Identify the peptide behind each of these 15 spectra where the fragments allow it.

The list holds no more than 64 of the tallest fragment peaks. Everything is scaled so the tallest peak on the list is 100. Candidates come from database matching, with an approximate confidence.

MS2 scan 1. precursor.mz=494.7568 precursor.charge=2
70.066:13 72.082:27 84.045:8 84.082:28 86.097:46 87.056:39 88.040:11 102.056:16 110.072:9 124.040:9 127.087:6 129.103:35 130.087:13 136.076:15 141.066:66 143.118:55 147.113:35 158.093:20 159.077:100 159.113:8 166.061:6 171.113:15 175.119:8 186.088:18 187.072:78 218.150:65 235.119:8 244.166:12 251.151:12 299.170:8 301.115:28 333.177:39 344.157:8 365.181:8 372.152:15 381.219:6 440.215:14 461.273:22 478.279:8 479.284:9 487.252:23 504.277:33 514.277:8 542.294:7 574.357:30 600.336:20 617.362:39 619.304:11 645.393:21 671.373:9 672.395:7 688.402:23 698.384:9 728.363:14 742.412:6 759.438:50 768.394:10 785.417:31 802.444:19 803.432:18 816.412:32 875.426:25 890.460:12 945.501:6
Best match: GENALK[Carbamyl]DAK
Certainty: 90%
Also possible: nothing close
Chemical formula: C40H69N13O16
Intensity explained: 57%
Cleavages seen: 7 of 8
Marked peaks: 84.045: Imm-E-H2O; 84.082: Imm-K-NH3; 86.097: Imm-L/I; 87.056: Imm-N; 88.040: Imm-D; 102.056: Imm-E; 129.103: y1-H2O; 130.087: y1-NH3; 147.113: y1; 158.093: int. NA-CO; 159.077: a2; 186.088: int. NA; 187.072: b2; 218.150: y2; 299.170: int. NAL; 301.115: b3; 333.177: y3; 344.157: a4; 372.152: b4; 487.252: y4-NH3; 504.277: y4; 600.336: y5-NH3; 617.362: y5; 671.373: y6-NH3; 688.402: y6; 785.417: y7-NH3; 802.444: y7

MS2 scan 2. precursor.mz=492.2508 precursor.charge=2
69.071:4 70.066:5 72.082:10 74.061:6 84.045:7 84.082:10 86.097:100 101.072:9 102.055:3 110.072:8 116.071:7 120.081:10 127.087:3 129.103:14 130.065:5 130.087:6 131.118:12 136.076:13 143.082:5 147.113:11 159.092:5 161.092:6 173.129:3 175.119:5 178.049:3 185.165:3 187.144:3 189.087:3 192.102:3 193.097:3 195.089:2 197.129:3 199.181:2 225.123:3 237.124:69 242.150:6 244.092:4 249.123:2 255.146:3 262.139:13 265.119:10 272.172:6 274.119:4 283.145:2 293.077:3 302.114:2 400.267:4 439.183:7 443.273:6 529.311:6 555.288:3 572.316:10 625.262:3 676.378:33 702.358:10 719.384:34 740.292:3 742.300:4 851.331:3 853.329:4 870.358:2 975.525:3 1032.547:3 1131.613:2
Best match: TYFEK[Carbamyl]PR
Certainty: 90%
Also possible: nothing close
Chemical formula: C45H66N12O13
Intensity explained: 36%
Cleavages seen: 5 of 6
Marked peaks: 70.066: Imm-P; 74.061: a1; 84.045: Imm-E-H2O; 102.055: Imm-E; 120.081: Imm-F; 136.076: Imm-Y; 175.119: y1; 237.124: a2; 255.146: y2-NH3; 265.119: b2; 272.172: y2; 443.273: y3; 555.288: y4-NH3; 572.316: y4; 702.358: y5-NH3; 719.384: y5

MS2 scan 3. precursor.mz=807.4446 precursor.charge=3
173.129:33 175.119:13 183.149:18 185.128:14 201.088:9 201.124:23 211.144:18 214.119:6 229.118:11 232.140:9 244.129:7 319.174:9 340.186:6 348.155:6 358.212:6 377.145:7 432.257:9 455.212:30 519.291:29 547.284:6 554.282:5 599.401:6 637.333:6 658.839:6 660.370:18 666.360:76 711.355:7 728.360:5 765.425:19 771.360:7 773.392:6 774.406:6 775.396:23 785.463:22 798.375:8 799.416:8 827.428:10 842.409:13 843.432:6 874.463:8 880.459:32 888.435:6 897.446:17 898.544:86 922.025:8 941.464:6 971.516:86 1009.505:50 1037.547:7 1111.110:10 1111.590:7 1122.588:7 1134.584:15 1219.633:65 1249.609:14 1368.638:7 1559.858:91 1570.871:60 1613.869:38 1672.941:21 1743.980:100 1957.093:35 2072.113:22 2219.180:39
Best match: TVFDNVAIPLIIAGASYDDIRR isolated at M+1
Certainty: 65%
Also possible: nothing close
Marked peaks: 173.129: a2; 175.119: y1; 201.124: b2; 377.145: int. FDN; 666.360: y12-H2O^2+; 843.432: b8-NH3; 922.025: y17^2+; 1559.858: y14; 1672.941: y15; 1743.980: y16; 1957.093: y18; 2072.113: y19; 2219.180: y20

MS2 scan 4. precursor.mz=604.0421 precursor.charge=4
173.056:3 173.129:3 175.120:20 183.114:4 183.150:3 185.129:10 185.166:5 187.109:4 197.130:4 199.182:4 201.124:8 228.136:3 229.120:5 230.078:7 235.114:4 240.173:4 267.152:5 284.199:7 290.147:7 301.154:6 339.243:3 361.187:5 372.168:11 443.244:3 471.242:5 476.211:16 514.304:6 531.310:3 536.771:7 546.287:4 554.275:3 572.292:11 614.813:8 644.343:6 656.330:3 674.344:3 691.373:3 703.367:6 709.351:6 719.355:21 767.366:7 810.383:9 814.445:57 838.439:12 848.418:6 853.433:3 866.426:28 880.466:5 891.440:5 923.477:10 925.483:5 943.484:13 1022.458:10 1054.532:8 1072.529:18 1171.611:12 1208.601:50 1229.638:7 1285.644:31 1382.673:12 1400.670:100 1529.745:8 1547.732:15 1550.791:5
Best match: YAHVTFFFN[Deamidated]GGVEEPLKGEDR
Certainty: 90%
Also possible: nothing close
Chemical formula: C111H157N27O34
Intensity explained: 67%
Cleavages seen: 15 of 20
Marked peaks: 173.056: int. N[Deamidated]G; 173.129: int. VT-CO; 175.120: y1; 183.114: int. VT-H2O; 201.124: int. VT; 229.120: int. VE; 230.078: int. N[Deamidated]GG; 290.147: y2; 339.243: int. PLK; 372.168: b3; 443.244: a4; 471.242: b4; 476.211: y4; 536.771: y9^2+; 554.275: b5-H2O; 572.292: b5; 614.813: y11^2+; 719.355: b6; 814.445: y7; 848.418: b7-H2O; 866.426: b7; 925.483: y8-H2O; 943.484: y8; 1054.532: y9-H2O; 1072.529: y9; 1171.611: y10; 1285.644: y12; 1382.673: y13-H2O; 1400.670: y13; 1529.745: y14-H2O; 1547.732: y14

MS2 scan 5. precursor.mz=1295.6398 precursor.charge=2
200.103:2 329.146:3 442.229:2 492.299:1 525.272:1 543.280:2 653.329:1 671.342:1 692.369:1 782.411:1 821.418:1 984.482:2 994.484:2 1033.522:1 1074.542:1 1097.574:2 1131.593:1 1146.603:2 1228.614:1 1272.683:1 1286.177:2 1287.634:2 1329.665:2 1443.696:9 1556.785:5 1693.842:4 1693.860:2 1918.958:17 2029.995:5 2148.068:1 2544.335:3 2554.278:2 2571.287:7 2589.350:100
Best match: AQELTQPQHINTMLYEAEVFAR isolated at M+1
Certainty: 99%
Also possible: nothing close
Chemical formula: C114H177N31O36S
Intensity explained: 35%
Cleavages seen: 15 of 21
Marked peaks: 200.103: b2; 329.146: b3; 442.229: b4; 492.299: y4; 525.272: b5-H2O; 543.280: b5; 653.329: b6-H2O; 671.342: b6; 692.369: y6; 821.418: y7; 984.482: y8; 1033.522: b9; 1074.542: y18^2+; 1097.574: y9; 1146.603: b10; 1228.614: y10; 1329.665: y11; 1443.696: y12; 1556.785: y13; 1693.842: y14; 1918.958: y16; 2029.995: y17-NH3; 2148.068: y18

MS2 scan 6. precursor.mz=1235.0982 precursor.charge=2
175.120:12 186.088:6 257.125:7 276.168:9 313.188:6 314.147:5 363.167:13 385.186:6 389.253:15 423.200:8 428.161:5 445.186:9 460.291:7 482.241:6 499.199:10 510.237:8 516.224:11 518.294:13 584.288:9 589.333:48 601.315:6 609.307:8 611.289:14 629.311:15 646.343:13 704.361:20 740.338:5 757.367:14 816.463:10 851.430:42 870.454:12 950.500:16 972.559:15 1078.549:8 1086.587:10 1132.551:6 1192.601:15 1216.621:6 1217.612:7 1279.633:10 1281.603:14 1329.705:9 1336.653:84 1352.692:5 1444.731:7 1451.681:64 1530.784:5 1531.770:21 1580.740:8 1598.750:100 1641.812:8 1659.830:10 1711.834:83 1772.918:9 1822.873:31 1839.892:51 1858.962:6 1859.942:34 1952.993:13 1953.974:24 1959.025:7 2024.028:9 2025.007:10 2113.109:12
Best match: MGAGQAIQLFDGSNQVFDAEITR isolated at M+1
Certainty: 50%
Also possible: MGAGQALQLFDGSNQVFDAEITR isolated at M+1 [50%]
Leucine and isoleucine cannot be told apart here.
Marked peaks (best match): 175.120: y1; 186.088: int. GQ; 257.125: int. AGQ; 276.168: y2; 313.188: int. QAI; 314.147: int. GAGQ; 389.253: y3; 428.161: b5-NH3; 445.186: b5; 499.199: b6-NH3; 516.224: b6; 518.294: y4; 589.333: y5; 601.315: a7; 629.311: b7; 704.361: y6; 740.338: b8-NH3; 757.367: b8; 851.430: y7; 870.454: b9; 950.500: y8; 1078.549: y9; 1132.551: b11; 1192.601: y10; 1279.633: y11; 1336.653: y12; 1451.681: y13; 1580.740: y14-H2O; 1598.750: y14; 1711.834: y15; 1822.873: y16-NH3; 1839.892: y16; 1952.993: y17; 2024.028: y18

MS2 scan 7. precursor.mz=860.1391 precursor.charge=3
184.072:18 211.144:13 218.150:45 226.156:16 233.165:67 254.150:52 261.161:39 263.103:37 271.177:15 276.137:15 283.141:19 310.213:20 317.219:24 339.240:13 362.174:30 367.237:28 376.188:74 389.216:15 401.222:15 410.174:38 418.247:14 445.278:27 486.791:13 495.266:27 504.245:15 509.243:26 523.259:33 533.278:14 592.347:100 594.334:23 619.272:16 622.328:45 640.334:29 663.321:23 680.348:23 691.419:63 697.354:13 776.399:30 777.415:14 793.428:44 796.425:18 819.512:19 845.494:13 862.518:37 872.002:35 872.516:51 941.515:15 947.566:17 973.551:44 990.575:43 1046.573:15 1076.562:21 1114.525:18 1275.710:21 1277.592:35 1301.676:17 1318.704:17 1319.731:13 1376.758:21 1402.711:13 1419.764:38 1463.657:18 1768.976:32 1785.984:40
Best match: IHDGPPVNRHRPSVDVLFHSVAK isolated at M+1
Certainty: 50%
Also possible: nothing close
Marked peaks: 218.150: y2; 317.219: y3; 640.334: b11^2+; 680.348: b12-NH3^2+; 796.425: y14^2+

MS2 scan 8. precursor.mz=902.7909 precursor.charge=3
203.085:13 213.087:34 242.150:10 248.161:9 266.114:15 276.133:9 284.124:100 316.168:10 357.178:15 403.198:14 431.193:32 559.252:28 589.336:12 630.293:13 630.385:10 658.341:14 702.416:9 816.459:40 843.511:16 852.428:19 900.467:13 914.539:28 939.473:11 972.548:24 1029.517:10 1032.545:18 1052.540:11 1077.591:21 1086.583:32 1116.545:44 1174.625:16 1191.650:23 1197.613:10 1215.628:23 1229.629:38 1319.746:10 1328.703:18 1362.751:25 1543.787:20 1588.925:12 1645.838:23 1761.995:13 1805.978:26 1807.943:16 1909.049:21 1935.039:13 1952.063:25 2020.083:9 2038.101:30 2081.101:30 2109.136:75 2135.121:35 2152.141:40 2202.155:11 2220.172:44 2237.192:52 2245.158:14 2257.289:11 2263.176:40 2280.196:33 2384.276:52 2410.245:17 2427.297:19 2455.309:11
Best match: unknown

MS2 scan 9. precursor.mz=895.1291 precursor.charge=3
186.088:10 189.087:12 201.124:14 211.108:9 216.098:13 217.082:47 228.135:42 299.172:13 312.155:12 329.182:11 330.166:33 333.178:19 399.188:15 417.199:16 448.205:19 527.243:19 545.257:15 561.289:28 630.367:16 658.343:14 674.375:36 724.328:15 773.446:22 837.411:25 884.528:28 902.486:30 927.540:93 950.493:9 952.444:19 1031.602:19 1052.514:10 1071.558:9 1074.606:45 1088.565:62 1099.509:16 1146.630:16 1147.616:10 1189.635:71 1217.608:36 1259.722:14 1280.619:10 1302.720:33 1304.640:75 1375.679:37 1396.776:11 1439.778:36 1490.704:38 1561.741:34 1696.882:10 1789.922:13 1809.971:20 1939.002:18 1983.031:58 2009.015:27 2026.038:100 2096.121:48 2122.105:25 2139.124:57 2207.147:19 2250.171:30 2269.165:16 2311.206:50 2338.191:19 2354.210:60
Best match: TDLSQLSELEQHIDFPTVNK[Carbamyl]AVR
Certainty: 80%
Also possible: nothing close
Marked peaks: 189.087: a2; 201.124: int. LS; 216.098: int. SQ; 217.082: b2; 312.155: b3-H2O; 329.182: int. LSQ; 330.166: b3; 399.188: b4-H2O; 417.199: b4; 527.243: b5-H2O; 545.257: b5; 630.367: y5; 658.343: b6; 927.540: y8; 1074.606: y9; 1099.509: b10-NH3; 1189.635: y10; 1302.720: y11; 1439.778: y12; 1696.882: y14; 1809.971: y15; 1939.002: y16; 2009.015: y17-NH3; 2026.038: y17; 2122.105: y18-NH3; 2139.124: y18; 2250.171: y19-NH3; 2354.210: y20

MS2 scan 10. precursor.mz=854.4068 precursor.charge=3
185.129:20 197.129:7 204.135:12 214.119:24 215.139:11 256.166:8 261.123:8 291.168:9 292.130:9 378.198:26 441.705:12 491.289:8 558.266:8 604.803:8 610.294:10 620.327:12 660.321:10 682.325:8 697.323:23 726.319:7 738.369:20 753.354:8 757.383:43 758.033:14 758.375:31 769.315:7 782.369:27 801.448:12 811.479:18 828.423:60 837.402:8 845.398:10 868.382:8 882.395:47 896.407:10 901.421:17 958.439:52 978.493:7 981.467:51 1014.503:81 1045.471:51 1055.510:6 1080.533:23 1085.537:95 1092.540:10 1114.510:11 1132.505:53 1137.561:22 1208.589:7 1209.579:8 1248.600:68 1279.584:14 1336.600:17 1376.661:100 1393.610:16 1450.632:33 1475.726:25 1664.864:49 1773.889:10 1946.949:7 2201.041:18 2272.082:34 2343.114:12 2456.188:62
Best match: no reliable match

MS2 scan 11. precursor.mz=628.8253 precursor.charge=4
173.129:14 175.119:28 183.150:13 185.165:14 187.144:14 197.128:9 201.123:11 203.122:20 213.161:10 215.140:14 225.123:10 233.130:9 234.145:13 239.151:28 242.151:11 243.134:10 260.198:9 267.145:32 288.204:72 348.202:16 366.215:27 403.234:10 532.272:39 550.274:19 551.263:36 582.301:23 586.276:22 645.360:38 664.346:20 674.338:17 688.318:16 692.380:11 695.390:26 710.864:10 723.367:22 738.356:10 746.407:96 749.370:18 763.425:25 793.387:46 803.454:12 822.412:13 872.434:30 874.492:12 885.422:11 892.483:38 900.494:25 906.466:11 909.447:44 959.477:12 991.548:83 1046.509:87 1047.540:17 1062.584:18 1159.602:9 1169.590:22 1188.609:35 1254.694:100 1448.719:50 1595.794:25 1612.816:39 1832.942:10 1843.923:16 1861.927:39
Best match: QRPAEIKDYSPYFK[Carbamyl]TIEDLR
Certainty: 85%
Also possible: nothing close
Chemical formula: C113H174N30O35
Intensity explained: 33%
Cleavages seen: 11 of 19
Marked peaks: 175.119: y1; 288.204: y2; 403.234: y3; 532.272: y4; 582.301: b5; 645.360: y5; 695.390: b6; 746.407: y6; 900.494: y7-NH3; 909.447: y14^2+; 1047.540: y8-NH3; 1169.590: b19^2+; 1188.609: b10; 1448.719: b12; 1595.794: b13

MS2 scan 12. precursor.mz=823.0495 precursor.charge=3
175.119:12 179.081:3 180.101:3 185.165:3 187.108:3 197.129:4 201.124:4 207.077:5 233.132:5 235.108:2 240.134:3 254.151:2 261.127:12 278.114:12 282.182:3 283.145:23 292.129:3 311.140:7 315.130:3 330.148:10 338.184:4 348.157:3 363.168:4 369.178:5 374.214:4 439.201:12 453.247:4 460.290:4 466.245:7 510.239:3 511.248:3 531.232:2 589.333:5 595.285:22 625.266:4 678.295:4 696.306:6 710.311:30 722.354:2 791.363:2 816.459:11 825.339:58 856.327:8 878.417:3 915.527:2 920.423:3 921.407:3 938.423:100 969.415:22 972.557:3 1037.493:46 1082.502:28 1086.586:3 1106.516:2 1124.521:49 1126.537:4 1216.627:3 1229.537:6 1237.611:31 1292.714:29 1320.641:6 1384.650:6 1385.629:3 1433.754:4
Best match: FYQADAC[Carbamidomethyl]LLM[Oxidation]LSVLDDEQYR isolated at M+1
Certainty: 99%
Also possible: nothing close
Chemical formula: C108H164N26O36S2
Intensity explained: 80%
Cleavages seen: 18 of 19
Marked peaks: 175.119: y1; 187.108: int. SV; 201.124: int. LS; 233.132: int. LM[Oxidation]-CO; 261.127: int. LM[Oxidation]; 283.145: a2; 292.129: int. YQ; 311.140: b2; 315.130: int. QAD; 330.148: int. M[Oxidation]LS-H2O; 338.184: y2; 348.157: int. M[Oxidation]LS; 363.168: int. YQA; 374.214: int. LLM[Oxidation]; 439.201: b3; 466.245: y3; 510.239: b4; 595.285: y4; 625.266: b5; 678.295: b6-H2O; 696.306: b6; 710.311: y5; 825.339: y6; 856.327: b7; 920.423: y7-H2O; 921.407: y7-NH3; 938.423: y7; 969.415: b8; 1037.493: y8; 1082.502: b9; 1106.516: y9-H2O; 1124.521: y9; 1229.537: b10; 1237.611: y10; 1320.641: y11-CH4SO; 1384.650: y11

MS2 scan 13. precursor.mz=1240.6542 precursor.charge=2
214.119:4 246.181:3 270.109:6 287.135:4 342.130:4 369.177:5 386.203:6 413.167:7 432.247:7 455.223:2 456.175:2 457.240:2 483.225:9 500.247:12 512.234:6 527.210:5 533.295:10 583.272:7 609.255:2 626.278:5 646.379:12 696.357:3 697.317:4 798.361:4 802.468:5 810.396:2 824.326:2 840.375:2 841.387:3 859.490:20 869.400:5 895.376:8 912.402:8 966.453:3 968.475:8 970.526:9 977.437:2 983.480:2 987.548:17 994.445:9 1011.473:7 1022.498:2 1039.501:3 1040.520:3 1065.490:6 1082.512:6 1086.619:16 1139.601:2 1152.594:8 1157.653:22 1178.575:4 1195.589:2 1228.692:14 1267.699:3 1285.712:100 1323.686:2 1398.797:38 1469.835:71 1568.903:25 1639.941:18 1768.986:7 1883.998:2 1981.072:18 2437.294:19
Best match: K[Carbamyl]DVNPDEAVAIGAAVQGGVLTGEVK
Certainty: 65%
Also possible: [Carbamyl]-KDVNPDEAVAIGAAVQGGVLTGEVK [20%]
Positional isomers that this scan does not fully resolve.
Marked peaks (best match): 214.119: int. VN; 246.181: y2; 270.109: b2-NH3; 287.135: b2; 342.130: int. PDE; 369.177: b3-NH3; 386.203: b3; 413.167: int. PDEA; 432.247: y4; 456.175: int. NPDE; 483.225: b4-NH3; 500.247: b4; 512.234: int. PDEAV; 533.295: y5; 583.272: int. PDEAVA; 646.379: y6; 802.468: y8; 859.490: y9; 895.376: b8-NH3; 912.402: b8; 970.526: y10-NH3; 983.480: a9; 987.548: y10; 994.445: b9-NH3; 1011.473: b9; 1065.490: b10-NH3; 1082.512: b10; 1086.619: y11; 1157.653: y12; 1178.575: b11-NH3; 1195.589: b11; 1228.692: y13; 1267.699: y14-H2O; 1285.712: y14; 1398.797: y15; 1469.835: y16; 1568.903: y17; 1639.941: y18; 1768.986: y19; 1883.998: y20; 1981.072: y21

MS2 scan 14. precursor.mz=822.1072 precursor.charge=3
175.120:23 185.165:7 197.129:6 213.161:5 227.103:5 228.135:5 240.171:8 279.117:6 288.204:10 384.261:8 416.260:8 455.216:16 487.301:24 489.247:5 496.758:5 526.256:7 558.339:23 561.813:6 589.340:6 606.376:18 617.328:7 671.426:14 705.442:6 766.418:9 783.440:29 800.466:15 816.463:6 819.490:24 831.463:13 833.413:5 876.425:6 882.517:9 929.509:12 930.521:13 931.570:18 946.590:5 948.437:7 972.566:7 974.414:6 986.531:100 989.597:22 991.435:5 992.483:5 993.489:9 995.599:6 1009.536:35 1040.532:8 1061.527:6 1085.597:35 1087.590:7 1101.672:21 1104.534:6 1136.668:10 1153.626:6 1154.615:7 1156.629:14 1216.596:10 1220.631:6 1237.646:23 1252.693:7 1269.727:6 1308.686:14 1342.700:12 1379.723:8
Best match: IVKGLDNPD[Carbamidomethyl]LDAAVGEELAAQLR
Certainty: 25%
Also possible: IVKGLD[Carbamidomethyl]NPDLDAAVGEELAAQLR [20%]; IVK[Carbamidomethyl]GLDNPDLDAAVGEELAAQLR [20%]
Positional isomers that this scan does not fully resolve.
Marked peaks (best match): 175.120: y1; 185.165: a2; 213.161: b2; 228.135: int. AVG; 288.204: y2; 416.260: y3; 487.301: y4; 496.758: b9-NH3^2+; 558.339: y5; 561.813: b10^2+; 671.426: y6; 783.440: y7-NH3; 800.466: y7; 929.509: y8; 986.531: y9; 1009.536: b9; 1085.597: y10; 1156.629: y11; 1220.631: b11-NH3; 1237.646: b11; 1308.686: b12; 1342.700: y13; 1379.723: b13

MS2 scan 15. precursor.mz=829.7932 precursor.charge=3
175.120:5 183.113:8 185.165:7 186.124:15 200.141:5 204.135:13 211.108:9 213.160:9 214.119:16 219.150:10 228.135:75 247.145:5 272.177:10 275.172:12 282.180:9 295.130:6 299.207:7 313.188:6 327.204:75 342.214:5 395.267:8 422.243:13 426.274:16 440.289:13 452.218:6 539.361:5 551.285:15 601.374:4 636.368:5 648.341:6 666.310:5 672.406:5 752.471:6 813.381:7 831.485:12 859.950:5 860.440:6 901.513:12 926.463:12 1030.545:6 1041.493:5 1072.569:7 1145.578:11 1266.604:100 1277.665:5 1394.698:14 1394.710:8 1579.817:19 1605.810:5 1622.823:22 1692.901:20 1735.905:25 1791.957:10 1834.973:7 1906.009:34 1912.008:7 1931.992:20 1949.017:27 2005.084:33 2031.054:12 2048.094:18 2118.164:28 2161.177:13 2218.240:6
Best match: LNVLVNVLGK[Carbamyl]KPQDLFDEFAGK
Certainty: 85%
Also possible: LNVLVNVLGKK[Carbamyl]PQDLFDEFAGK [5%]
Positional isomers that this scan does not fully resolve.
Chemical formula: C114H183N29O33
Intensity explained: 68%
Cleavages seen: 17 of 21
Marked peaks (best match): 185.165: int. VL-CO; 186.124: y2-H2O; 200.141: a2; 204.135: y2; 211.108: b2-NH3; 213.160: int. VL; 214.119: int. NV; 228.135: b2; 275.172: y3; 299.207: a3; 313.188: int. VNV; 327.204: b3; 342.214: int. LGK[Carbamyl]; 422.243: y4; 426.274: int. NVLV; 440.289: b4; 539.361: b5; 551.285: y5; 636.368: b6-NH3; 666.310: y6; 752.471: b7; 813.381: y7; 859.950: y15-NH3^2+; 926.463: y8; 1041.493: y9; 1072.569: y19-NH3^2+; 1266.604: y11; 1394.698: y12; 1605.810: y14-NH3; 1622.823: y14; 1735.905: y15; 1834.973: y16; 1931.992: y17-NH3; 1949.017: y17; 2031.054: y18-NH3; 2048.094: y18; 2161.177: y19

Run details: Organism: Enterobacter cloacae. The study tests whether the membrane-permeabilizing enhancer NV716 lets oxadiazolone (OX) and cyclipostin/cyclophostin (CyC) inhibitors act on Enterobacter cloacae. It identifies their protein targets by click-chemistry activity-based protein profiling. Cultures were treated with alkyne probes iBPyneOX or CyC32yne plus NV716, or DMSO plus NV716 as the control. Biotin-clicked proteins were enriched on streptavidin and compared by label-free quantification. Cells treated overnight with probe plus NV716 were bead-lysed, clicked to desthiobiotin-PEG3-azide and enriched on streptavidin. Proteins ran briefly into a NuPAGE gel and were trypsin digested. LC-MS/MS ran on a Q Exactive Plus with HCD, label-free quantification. Digest: trypsin. Instrument of acquisition: Q Exactive Plus. Fragment peaks have been charge-reduced to 1+ wherever their charge could be determined.